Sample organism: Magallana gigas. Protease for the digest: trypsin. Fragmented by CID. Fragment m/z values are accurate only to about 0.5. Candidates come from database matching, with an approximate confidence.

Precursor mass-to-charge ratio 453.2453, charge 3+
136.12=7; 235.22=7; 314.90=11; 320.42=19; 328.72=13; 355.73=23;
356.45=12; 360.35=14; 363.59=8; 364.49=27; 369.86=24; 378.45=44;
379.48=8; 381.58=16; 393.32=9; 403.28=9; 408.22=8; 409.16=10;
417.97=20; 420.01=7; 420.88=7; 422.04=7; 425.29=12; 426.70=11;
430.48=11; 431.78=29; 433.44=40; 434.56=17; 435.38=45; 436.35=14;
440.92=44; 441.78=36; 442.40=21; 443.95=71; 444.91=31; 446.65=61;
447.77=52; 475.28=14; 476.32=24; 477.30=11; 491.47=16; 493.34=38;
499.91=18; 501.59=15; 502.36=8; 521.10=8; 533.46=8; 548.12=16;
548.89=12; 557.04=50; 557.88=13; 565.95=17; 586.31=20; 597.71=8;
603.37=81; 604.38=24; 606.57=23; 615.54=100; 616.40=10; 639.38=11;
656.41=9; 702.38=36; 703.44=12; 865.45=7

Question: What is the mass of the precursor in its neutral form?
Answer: Take the m/z, subtract 1.00728, multiply what remains by 3, and you get 1356.714 Da.

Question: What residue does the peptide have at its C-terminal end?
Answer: Lysine, symbol K.

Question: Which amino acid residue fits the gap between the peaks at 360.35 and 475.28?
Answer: The two peaks differ by 114.93; this matches aspartate (D), residue mass 115.03.

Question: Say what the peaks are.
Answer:
136.12,immonium Y
328.72,b5 2+
356.45,b3
360.35,y3
378.45,b6 2+
433.44,y7 2+
442.40,b7 2+
475.28,y4
476.32,b4-NH3
493.34,b4
499.91,b8 2+
557.04,b9 2+
565.95,y9 2+
603.37,y5
604.38,y5 isotope
606.57,b10 2+ or y10-H2O 2+
615.54,y10 2+
656.41,b5
702.38,y6
703.44,y6 isotope

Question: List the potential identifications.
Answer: KVQHYVQDNVK
How sure: 0.99
Other candidates: none in contention